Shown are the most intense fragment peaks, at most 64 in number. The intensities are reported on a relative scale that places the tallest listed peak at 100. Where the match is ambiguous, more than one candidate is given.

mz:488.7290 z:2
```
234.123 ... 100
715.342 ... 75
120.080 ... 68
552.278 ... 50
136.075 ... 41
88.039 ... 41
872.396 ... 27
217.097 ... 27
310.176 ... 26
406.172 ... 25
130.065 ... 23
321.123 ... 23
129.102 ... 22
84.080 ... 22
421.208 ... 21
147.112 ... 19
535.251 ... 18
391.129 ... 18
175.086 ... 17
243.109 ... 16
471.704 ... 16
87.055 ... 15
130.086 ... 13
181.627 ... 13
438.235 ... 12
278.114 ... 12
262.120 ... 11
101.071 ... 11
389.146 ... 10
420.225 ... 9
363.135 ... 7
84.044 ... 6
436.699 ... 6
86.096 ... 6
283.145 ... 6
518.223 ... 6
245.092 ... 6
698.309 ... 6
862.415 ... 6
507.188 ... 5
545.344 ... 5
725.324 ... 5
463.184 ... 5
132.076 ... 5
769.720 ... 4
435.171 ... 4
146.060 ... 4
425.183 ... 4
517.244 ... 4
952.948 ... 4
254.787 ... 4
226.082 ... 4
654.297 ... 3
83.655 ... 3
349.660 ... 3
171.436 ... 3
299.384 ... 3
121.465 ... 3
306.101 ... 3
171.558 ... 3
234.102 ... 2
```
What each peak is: 147.112 = y1 +K; 310.176 = y2 +Y; 438.235 = y3 +Q; 552.278 = y4 +N; 715.342 = y5 +Y; 862.415 = y6 +F; 262.120 = b2 +NF; 425.183 = b3 +Y; 129.102 = y1-H2O; 130.086 = y1-NH3; 420.225 = y3-H2O; 421.208 = y3-NH3; 535.251 = y4-NH3; 698.309 = y5-NH3; 349.660 = y5-NH3++; 245.092 = b2-NH3; 87.055 = a1; 234.123 = a2; 243.109 = NQ internal; 278.114 = YN internal; 406.172 = YNQ internal; 84.044 = immonium Q-NH3; 84.080 = immonium K-NH3; 101.071 = immonium Q; 120.080 = immonium F; 136.075 = immonium Y
Best candidate: NFYNQYK
Est. probability: 0.99
PTMs: none
Formula: C46H61N11O13
Calculated monoisotopic mass: 975.4450 Da
Matched intensity: 66%
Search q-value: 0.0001
Precursor neutral mass: 975.443 Da
Order taken from the database: none

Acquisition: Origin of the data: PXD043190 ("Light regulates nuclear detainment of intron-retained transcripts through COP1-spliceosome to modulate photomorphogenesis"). Taxon: Arabidopsis thaliana. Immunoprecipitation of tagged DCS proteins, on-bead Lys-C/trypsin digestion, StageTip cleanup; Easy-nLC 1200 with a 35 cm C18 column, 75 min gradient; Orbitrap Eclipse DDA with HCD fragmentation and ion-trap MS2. Conditions of this sample: genotype: DCS1 overexpression (YFP tag); treatment: immunoprecipitation bait DCS1 (YFP tag). Proteins were digested with trypsin. The method of fragmentation was HCD.